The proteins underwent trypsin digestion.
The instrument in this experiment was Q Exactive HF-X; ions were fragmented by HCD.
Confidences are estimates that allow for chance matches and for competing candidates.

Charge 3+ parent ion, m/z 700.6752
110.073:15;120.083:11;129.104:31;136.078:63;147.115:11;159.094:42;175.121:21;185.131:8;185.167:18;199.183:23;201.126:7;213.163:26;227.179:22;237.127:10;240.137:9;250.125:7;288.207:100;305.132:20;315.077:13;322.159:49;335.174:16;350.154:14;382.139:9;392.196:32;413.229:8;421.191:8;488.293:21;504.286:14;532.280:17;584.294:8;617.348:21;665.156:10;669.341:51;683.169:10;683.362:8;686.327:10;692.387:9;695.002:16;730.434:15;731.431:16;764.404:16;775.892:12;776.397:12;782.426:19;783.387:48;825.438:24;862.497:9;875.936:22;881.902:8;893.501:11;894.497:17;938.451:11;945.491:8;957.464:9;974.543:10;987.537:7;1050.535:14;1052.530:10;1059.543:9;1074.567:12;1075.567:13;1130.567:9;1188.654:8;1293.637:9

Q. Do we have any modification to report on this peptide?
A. No, none.

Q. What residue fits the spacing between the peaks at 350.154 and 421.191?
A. It works out to 71.037, which fits alanine (A) (residue mass 71.037).

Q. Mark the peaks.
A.
m/z 175.12: y1 +R
m/z 288.21: y2 +L
m/z 532.28: y4 +ED
m/z 669.34: y5 +H
m/z 335.17: y5²⁺
m/z 782.43: y6 +L
m/z 945.49: y7 +Y
m/z 1059.54: y8 +N
m/z 1130.57: y9 +A
m/z 1293.64: y10 +Y
m/z 775.89: y12²⁺ +KE
m/z 875.94: y14²⁺ +AE
m/z 584.29: y14³⁺
m/z 957.46: y15²⁺ +Y
m/z 350.15: b2 +WY
m/z 421.19: b3 +A
m/z 322.16: a2
m/z 695.00: parent-NH3³⁺
m/z 382.14: int. HED
m/z 110.07: imm(H)
m/z 136.08: imm(Y)
m/z 159.09: imm(W)
m/z 776.40: y12²⁺+i

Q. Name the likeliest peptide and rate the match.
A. WYAEKEYANYLHEDLR
Assignment confidence: confident
Close rivals: none in contention